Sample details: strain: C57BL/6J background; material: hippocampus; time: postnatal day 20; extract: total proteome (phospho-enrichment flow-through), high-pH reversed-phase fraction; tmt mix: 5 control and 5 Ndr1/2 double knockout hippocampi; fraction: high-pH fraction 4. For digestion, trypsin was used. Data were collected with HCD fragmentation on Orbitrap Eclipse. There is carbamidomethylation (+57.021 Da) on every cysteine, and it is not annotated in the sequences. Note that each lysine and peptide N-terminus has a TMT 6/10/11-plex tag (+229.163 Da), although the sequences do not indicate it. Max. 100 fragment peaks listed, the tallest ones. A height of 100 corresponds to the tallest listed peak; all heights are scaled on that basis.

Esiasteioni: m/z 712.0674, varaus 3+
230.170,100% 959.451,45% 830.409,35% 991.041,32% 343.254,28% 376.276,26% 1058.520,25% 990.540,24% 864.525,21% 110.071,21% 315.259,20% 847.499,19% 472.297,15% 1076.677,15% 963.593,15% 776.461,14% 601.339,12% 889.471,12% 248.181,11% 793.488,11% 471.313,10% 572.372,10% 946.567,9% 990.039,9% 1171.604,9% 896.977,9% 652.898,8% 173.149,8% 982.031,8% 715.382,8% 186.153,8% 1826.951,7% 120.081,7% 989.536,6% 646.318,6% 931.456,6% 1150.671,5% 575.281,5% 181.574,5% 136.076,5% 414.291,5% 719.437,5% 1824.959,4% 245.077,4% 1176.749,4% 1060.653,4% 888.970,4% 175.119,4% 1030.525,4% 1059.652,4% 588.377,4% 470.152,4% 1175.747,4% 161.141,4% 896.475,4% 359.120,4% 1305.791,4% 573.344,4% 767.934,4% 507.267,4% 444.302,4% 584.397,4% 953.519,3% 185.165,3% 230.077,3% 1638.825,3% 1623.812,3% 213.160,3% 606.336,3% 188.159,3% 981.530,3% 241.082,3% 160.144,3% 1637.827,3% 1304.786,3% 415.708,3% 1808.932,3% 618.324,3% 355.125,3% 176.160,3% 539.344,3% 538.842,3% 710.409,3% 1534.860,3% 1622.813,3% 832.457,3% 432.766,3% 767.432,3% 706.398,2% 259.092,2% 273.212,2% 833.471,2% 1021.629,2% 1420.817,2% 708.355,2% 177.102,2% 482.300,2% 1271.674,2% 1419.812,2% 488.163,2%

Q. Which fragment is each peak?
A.
376.28 y1 +K
793.49 y5
864.53 y6 +A
432.77 y6++
963.59 y7 +V
482.30 y7++
1076.68 y8 +L
538.84 y8++
1175.75 y9 +V
588.38 y9++
1304.79 y10 +E
652.90 y10++
1419.81 y11 +D
710.41 y11++
767.43 y12++ +N
896.48 y14++ +EE
343.25 b1 +I
472.30 b2 +E
601.34 b3 +E
715.38 b4 +N
830.41 b5 +D
959.45 b6 +E
1058.52 b7 +V
1171.60 b8 +L
572.37 y3-NH3
719.44 y4-NH3
776.46 y5-NH3
847.50 y6-NH3
946.57 y7-NH3
1059.65 y8-NH3
315.26 a1
444.30 a2
573.34 a3
931.46 a6
1030.53 a7
706.40 precursor-NH3+++
185.17 VL-CO internal
213.16 VL internal
230.08 ND internal
241.08 EE-H2O internal
245.08 DE internal
259.09 EE internal
359.12 END internal
488.16 EEND internal
120.08 immonium F
230.17 cleaved tag
539.34 y8++ 13C
767.93 y12++ 13C
1060.65 y8-NH3 13C
1176.75 y9 13C
1305.79 y10 13C
1420.82 y11 13C

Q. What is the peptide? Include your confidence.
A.
1) IEENDEVLVAGFGRK (firm, 99%)

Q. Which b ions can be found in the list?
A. b1, b2, b3, b4, b5, b6, b7 and b8.

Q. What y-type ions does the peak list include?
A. y1, y5, y6, y7, y8, y9, y10, y11, y12 and y14.